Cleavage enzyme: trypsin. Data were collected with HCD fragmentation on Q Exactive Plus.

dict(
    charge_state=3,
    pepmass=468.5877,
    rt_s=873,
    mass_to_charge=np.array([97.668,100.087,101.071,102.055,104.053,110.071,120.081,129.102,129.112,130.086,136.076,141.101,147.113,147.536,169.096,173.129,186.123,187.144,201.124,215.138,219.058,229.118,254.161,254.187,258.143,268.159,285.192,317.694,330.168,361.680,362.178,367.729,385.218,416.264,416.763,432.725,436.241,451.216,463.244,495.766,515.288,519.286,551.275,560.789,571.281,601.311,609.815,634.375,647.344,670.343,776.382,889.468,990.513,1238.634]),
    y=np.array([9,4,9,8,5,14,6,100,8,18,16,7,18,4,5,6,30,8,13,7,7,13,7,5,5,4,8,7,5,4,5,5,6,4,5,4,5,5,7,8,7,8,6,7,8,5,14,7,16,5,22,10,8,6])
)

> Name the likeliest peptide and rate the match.
#1 GKVETIEQTRDK, 99%

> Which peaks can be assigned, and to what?
y1-H2O at 129.102 | b2 at 186.123 | y6 at 776.382 | y1 at 147.113 | y1-NH3 at 130.086 | y5 at 647.344 | y10 2+ at 609.815 | y7 at 889.468 | Imm-Q at 101.071 | y8 at 990.513 | b3 at 285.192 | Imm-R at 129.112 | Imm-E at 102.055 | y8 2+ at 495.766 | y4 at 519.286 | b5 at 515.288 | y9-H2O 2+ at 551.275 | b2-NH3 at 169.096 | y7-H2O 2+ at 436.241 | b5 2+ at 258.143 | y10-NH3 2+ at 601.311

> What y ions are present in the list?
y1, y4, y5, y6, y7, y8 and y10.